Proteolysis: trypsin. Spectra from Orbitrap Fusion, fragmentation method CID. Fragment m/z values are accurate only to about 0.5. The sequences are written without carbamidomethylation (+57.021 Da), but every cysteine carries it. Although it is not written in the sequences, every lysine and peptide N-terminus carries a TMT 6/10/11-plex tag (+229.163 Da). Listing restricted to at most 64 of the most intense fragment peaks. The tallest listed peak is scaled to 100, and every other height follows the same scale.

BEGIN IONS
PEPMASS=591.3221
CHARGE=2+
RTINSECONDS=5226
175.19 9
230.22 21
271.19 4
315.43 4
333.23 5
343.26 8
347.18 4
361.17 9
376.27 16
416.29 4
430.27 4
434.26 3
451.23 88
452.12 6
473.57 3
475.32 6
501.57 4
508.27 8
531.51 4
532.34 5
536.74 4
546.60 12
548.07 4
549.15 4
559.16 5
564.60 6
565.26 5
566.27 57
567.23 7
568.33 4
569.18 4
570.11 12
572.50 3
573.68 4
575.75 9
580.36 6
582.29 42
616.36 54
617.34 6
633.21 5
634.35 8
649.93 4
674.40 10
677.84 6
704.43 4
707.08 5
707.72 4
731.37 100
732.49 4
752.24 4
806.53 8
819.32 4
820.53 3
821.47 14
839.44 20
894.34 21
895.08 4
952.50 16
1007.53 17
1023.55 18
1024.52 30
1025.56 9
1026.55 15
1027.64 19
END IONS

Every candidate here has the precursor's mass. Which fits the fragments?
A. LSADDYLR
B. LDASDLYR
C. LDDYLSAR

Select A (LSADDYLR).

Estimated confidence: 99%
Annotation: 175.19 = y1, 271.19 = y2-17, 343.26 = b1, 430.27 = b2, 434.26 = y3-17, 451.23 = y3, 452.12 = y3 isotope, 566.27 = y4, 567.23 = y4 isotope, 582.29 = parent-18^2+, 616.36 = b4, 617.34 = b4 isotope, 731.37 = b5, 732.49 = b5 isotope, 821.47 = y7-18, 839.44 = y7, 894.34 = b6, 1007.53 = b7